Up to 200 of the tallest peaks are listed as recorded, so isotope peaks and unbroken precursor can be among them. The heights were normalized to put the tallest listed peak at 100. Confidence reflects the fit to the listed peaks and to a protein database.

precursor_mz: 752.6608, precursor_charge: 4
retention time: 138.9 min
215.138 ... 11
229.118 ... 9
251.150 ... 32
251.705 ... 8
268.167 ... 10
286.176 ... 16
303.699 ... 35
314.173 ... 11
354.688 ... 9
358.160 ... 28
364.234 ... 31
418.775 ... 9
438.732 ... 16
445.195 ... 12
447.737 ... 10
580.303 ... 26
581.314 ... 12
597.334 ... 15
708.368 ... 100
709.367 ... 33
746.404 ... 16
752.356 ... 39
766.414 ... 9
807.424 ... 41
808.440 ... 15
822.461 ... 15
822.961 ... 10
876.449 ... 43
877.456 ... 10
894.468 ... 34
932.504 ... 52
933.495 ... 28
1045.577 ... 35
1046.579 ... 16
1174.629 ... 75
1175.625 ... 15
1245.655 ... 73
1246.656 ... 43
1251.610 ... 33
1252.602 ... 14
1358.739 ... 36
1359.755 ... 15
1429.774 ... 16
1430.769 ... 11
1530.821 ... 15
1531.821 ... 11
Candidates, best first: {"LHLSEQVSLEDILTALAELSVEENVKK": 0.99}
Mods: none; Chemical formula: C132H223N33O46; Calculated monoisotopic mass: 3006.6125 Da; Intensity explained: 82%; Bond coverage: 16 of 26; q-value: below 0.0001; Source protein: ATP-dependent helicase/nuclease subunit A (addA, Q8DT76); Taxon: Streptococcus mutans; Order taken from the database: L1-H2, S4-E5, L9-D11, S20-V21, E22-K27
What each peak is: 746.404 [y6] | 932.504 [y8] | 1045.577 [y9] | 1174.629 [y10] | 1245.655 [y11] | 1358.739 [y12] | 1429.774 [y13] | 1530.821 [y14] | 822.461 [y15++] | 251.150 [b2] | 364.234 [b3] | 580.303 [b5] | 708.368 [b6] | 354.688 [b6++] | 807.424 [b7] | 894.468 [b8] | 447.737 [b8++] | 1251.610 [b11] | 876.449 [b8-H2O] | 438.732 [b8-H2O++] | 215.138 [internal LT] | 229.118 [internal DI] | 268.167 [internal LTA-H2O] | 286.176 [internal LTA] | 358.160 [internal LED] | 445.195 [internal SLED] | 709.367 [b6 M+1] | 822.961 [y15++ M+1] | 877.456 [b8-H2O M+1] | 1046.579 [y9 M+1] | 1175.625 [y10 M+1] | 1246.656 [y11 M+1] | 1430.769 [y13 M+1] | 1531.821 [y14 M+1]

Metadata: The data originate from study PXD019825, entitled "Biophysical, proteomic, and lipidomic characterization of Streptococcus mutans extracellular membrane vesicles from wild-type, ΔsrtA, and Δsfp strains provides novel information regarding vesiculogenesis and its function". Sample: Streptococcus mutans serotype C. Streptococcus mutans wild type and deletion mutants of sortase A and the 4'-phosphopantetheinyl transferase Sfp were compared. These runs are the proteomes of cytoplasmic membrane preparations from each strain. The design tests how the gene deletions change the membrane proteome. Digestion was done with trypsin. Note that the instrument was Q Exactive HF.